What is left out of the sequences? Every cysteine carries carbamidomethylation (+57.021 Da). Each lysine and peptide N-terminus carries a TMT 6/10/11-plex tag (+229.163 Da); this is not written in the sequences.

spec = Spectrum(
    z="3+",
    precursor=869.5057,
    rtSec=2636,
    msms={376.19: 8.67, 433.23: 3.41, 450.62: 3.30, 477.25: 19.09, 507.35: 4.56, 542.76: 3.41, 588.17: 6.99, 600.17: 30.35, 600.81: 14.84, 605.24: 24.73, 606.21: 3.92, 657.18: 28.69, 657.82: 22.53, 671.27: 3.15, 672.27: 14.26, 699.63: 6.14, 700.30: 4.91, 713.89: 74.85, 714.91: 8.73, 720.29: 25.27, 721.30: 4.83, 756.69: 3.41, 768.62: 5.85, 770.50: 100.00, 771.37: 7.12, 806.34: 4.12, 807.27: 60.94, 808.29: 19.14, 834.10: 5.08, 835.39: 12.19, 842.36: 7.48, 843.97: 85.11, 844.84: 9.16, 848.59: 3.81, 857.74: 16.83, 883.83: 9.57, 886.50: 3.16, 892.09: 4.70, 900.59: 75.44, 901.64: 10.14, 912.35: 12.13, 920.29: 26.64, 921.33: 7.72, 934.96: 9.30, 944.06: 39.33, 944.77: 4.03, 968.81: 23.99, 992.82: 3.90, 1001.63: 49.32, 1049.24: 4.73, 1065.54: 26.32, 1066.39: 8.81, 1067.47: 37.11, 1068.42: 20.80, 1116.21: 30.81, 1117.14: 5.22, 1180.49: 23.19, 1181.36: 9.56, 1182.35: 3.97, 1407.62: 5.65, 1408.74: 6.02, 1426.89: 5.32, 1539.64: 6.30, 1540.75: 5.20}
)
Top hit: RQATTIIADNIIFLSDQTK
Est. probability: 99%
Modifications: only the fixed ones; Calculated monoisotopic mass: 2605.4845 Da; Mass error: +4.1 ppm; Bonds covered: 13 of 18; Order not fixed by the main ion series: R1-I6
Assigned peaks:
376.19,y1
450.62,b6²⁺
477.25,y2
507.35,b7²⁺
542.76,b8²⁺
588.17,y3-NH3
600.17,b9²⁺
605.24,y3
606.21,y3 M+1
657.18,b10²⁺
713.89,b11²⁺
720.29,y4
721.30,y4 M+1
770.50,b12²⁺
807.27,y5
808.29,y5 M+1
835.39,b13-NH3²⁺ or b13-H2O²⁺
843.97,b13²⁺
900.59,b14²⁺
920.29,y6
921.33,y6 M+1
934.96,b15-H2O²⁺
944.06,b15²⁺
1001.63,b16²⁺
1065.54,b17²⁺
1067.47,y7
1068.42,y7 M+1
1116.21,b18²⁺
1180.49,y8
1181.36,y8 M+1
1407.62,y10
1408.74,b11-H2O
1539.64,b12
1540.75,b12 M+1

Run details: Organism: Homo sapiens. Sample details: material: cultured cells (cell lysate); medium: RPMI with 10% FBS. Peptides were produced with trypsin as the protease. The mass spectrometer used was Orbitrap Fusion Lumos, with CID as the fragmentation method. MS2 resolution: low (0.5 m/z tolerance).